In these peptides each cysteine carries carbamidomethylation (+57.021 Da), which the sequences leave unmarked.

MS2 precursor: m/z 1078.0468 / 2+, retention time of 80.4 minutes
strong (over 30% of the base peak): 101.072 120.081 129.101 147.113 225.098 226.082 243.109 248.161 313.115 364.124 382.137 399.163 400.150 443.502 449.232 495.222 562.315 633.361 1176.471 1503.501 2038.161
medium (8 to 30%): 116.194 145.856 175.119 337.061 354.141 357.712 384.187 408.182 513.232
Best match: QNSSLASLANFFNQAINSTK
Probability correct: 90%
Not ruled out: n/a
Mods: none
Precursor mass error: +3.9 ppm
Matched intensity: 58%
Cleavages seen: 6 of 19
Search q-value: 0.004
Precursor neutral mass: 2154.079 Da
Residues whose order the peaks leave open: Q1-N2, S3-Q14, N17-S18
Ions assigned: 147.113 = y1 +K, 248.161 = y2 +T, 449.232 = y4 +NS, 562.315 = y5 +I, 633.361 = y6 +A, 243.109 = b2 +QN, 129.101 = y1-H2O, 225.098 = b2-H2O, 226.082 = b2-NH3, 313.115 = b3-NH3, 399.163 = b4-H2O, 400.150 = b4-NH3, 513.232 = b5-NH3, 101.072 = a1, 120.081 = Imm-F

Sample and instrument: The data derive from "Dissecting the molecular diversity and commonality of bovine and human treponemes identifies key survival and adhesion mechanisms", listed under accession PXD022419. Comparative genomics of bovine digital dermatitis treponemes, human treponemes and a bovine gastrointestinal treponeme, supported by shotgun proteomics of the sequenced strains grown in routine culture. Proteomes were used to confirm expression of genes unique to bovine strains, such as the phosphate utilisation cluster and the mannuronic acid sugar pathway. Sample details: material: cell pellet. The sample was digested using trypsin. Instrument: Q Exactive.